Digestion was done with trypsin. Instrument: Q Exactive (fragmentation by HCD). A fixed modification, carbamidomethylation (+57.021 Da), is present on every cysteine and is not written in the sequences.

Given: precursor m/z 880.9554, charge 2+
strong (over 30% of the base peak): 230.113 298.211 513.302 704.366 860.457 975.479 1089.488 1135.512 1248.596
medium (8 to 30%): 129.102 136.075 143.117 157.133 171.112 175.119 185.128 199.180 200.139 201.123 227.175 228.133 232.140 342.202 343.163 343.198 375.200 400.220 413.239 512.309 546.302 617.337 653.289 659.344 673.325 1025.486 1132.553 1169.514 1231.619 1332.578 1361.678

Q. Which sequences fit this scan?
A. AVTQLICDGVSASNLGR
Est. probability: 90%
Runners-up: n/a

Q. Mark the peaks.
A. 175.119 (y1), 232.140 (y2), 546.302 (y5), 617.337 (y6), 704.366 (y7), 860.457 (y9), 975.479 (y10), 1135.512 (y11), 1248.596 (y12), 1361.678 (y13), 171.112 (b2), 400.220 (b4), 513.302 (b5), 143.117 (a2), 199.180 (int LI-CO), 200.139 (int NL-CO), 201.123 (int VT), 227.175 (int LI), 228.133 (int NL), 230.113 (int TQ), 343.198 (int TQL)

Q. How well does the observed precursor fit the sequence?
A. theoretical_mz=880.9516; error=+4.3 ppm.

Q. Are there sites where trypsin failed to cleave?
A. No.